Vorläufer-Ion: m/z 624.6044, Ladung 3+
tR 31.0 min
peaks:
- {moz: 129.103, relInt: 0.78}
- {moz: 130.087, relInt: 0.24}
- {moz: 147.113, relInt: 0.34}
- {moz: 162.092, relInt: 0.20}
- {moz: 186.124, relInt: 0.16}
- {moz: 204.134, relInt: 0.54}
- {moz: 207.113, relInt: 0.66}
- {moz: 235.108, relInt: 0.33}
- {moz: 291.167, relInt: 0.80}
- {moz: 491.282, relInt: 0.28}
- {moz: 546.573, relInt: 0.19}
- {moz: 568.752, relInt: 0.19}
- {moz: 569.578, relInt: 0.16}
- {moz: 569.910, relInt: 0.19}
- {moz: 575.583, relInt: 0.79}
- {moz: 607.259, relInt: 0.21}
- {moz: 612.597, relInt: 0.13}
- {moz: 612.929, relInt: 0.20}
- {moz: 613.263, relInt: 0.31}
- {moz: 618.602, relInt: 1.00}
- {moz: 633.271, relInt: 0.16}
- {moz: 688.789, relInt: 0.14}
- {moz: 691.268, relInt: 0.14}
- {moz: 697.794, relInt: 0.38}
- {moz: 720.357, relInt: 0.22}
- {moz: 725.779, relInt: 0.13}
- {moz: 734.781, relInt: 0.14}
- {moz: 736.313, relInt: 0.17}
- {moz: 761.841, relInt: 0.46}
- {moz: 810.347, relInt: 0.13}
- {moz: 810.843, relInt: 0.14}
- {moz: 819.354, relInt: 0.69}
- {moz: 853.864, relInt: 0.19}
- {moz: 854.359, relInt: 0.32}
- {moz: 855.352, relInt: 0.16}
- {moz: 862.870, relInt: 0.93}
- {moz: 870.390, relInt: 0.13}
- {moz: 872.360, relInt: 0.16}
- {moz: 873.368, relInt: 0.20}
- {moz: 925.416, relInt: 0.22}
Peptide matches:
#1 FSDKEEHEQNDSISGK plus a sodium ion in place of a proton (+21.982 Da), site not determined - 90%
Protein's organism: Homo sapiens
Fragment matches: y1 at 147.11, y2 at 204.13, y3 at 291.17, y5 at 491.28, y8 at 870.39, y10²⁺ at 568.75, y11²⁺ at 633.27, y12²⁺ at 697.79, y13²⁺ at 761.84, y14²⁺ at 819.35, y14³⁺ at 546.57, y15²⁺ at 862.87, y15³⁺ at 575.58, b2 at 235.11, b6 at 736.31, b7 at 873.37, b11²⁺ at 691.27, b12²⁺ at 734.78, y1-H2O at 129.10, y1-NH3 at 130.09, y2-H2O at 186.12, y12-H2O²⁺ at 688.79, y14-H2O²⁺ at 810.35, y14-NH3²⁺ at 810.84, y15-H2O²⁺ at 853.86, b12-H2O²⁺ at 725.78, a2 at 207.11, parent-H2O³⁺ at 618.60, y15-H2O²⁺ 13C at 854.36

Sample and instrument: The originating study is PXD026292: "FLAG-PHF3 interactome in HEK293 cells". The sample material stems from Homo sapiens. The study identifies PHF3 as a reader of the phosphorylated RNA polymerase II C-terminal domain and a regulator of transcription and mRNA stability. This dataset maps the PHF3 interactome: FLAG-tagged PHF3 was transiently expressed in HEK293T cells and immunoprecipitated with anti-FLAG beads, with empty-vector immunoprecipitations as controls, across several independent experiments. Sample details: strain: HEK293T; material: cells (anti-FLAG immunoprecipitate); time: 48 h after transfection. Digestion protease: trypsin. The measurements used Q Exactive as the mass spectrometer and HCD for fragmentation.